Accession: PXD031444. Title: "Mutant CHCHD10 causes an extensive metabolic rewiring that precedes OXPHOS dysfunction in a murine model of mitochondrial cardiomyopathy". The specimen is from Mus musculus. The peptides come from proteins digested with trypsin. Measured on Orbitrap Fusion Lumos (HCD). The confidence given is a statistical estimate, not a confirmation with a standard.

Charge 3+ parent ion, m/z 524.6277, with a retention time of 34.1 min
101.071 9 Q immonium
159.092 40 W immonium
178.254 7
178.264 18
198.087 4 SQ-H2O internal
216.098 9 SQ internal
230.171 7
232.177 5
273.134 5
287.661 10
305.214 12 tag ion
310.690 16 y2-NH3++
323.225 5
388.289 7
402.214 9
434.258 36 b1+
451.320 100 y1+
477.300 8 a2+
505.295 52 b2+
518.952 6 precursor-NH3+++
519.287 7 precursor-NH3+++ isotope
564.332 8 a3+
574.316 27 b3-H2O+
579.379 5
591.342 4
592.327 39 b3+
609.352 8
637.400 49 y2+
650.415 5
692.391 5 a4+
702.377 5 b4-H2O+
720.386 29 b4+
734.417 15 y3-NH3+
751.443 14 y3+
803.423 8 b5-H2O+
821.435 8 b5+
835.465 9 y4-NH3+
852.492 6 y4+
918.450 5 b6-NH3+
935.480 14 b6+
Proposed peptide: [TMTpro]-EASQTNWK[TMTpro]
Match confidence: 99%
Other possibilities: none in contention
Molecular formula: C57[13C]14H112N14[15N]4O21
Intensity explained: 85%
Bond coverage: 7 of 7
Species: Mus musculus
Neutral mass: 1570.861 Da
Order not shown by the fragments: none